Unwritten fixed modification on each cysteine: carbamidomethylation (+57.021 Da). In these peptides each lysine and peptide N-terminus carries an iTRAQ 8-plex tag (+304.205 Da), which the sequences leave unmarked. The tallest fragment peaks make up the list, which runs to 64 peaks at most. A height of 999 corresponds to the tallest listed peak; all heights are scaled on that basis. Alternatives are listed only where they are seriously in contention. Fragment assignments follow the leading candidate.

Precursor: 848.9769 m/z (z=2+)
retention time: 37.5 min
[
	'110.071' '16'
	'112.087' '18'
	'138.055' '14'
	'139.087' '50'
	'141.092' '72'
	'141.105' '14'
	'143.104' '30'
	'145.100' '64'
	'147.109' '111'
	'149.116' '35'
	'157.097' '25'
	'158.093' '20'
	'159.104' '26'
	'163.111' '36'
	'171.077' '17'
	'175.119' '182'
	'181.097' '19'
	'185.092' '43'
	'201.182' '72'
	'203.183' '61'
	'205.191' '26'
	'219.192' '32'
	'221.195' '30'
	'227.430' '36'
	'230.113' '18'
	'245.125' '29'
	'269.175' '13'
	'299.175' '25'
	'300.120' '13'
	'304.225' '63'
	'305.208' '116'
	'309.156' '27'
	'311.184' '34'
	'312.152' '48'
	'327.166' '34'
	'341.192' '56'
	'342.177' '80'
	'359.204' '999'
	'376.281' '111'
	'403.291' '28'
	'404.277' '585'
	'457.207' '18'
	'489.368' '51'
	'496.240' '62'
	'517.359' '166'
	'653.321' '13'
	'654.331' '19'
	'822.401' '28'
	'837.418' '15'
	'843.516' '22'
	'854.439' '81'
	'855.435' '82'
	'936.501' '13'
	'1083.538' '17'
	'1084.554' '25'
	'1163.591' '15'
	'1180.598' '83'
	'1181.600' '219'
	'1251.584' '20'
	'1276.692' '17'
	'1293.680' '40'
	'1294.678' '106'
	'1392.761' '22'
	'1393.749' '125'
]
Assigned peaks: 175.119: y1, 359.204: y3, 854.439: y8, 1083.538: y10, 1180.598: y11, 1293.680: y12, 404.277: b1, 517.359: b2, 843.516: b5, 158.093: y1-NH3, 245.125: y2-NH3, 341.192: y3-H2O, 342.177: y3-NH3, 457.207: y4-NH3, 653.321: y6-NH3, 327.166: y6-NH3 2+, 837.418: y8-NH3, 376.281: a1, 489.368: a2, 157.097: int PS-CO, 185.092: int PS, 230.113: int TQ, 300.120: int DPS, 496.240: int PSPVD, 112.087: imm(R-NH3), 855.435: y8 13C
First choice: VLPTQPSPVDPSR (very strong, 99%)
Modified residues: only the fixed ones; Molecular formula: C68[13C]7H125N20[15N]O23; Precursor mass error: -4.1 ppm; Intensity explained: 62%; Cleavages seen: 6 of 12; Precursor neutral mass: 1695.939 Da

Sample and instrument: The sample originates from Capra hircus. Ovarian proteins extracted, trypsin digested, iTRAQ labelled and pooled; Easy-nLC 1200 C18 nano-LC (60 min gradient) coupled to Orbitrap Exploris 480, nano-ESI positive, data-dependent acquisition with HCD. The sample: strain: Anhui white goat; material: ovary; itraq mix: prepubertal and pubertal ovaries. The protease used was trypsin.